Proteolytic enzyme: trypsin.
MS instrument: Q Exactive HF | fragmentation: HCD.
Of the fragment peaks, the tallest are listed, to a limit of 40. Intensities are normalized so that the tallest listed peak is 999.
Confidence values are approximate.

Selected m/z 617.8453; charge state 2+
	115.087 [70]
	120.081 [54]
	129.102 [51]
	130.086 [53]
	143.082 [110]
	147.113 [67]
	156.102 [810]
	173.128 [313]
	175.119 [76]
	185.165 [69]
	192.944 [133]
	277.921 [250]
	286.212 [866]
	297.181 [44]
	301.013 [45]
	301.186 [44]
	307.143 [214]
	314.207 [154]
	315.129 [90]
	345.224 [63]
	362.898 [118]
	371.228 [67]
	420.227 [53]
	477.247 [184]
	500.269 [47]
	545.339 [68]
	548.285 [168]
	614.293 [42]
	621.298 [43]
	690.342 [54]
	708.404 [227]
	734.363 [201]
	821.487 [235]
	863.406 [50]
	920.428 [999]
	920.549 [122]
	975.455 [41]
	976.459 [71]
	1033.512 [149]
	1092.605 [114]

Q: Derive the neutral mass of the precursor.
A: The expression (m/z − 1.00728) × 2 evaluates to 1233.676 Da.

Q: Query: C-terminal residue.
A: Arginine, i.e. R.

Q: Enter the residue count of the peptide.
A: 11 residues long.

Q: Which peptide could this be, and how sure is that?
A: AAGDVLYK(lac)GLR (confidence 90%)

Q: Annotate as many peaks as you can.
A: 115.087 a2, 143.082 b2, 175.119 y1, 315.129 b4, 345.224 y3, 545.339 y4, 690.342 b7, 708.404 y5, 821.487 y6, 920.549 y7, 1092.605 y9

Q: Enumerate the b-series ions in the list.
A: b2, b4 and b7.

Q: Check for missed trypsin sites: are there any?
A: Zero missed sites.

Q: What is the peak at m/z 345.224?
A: You are looking at y3 at m/z 345.224, which corresponds to the last 3 residues (GLR), charge 1+.

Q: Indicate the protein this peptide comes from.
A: (S)-3-amino-2-methylpropionate transaminase (LOC113205046, A0A6J1S4Z3, Frankliniella occidentalis), residues 406 to 416 (not unique: other genes encoding it, 1).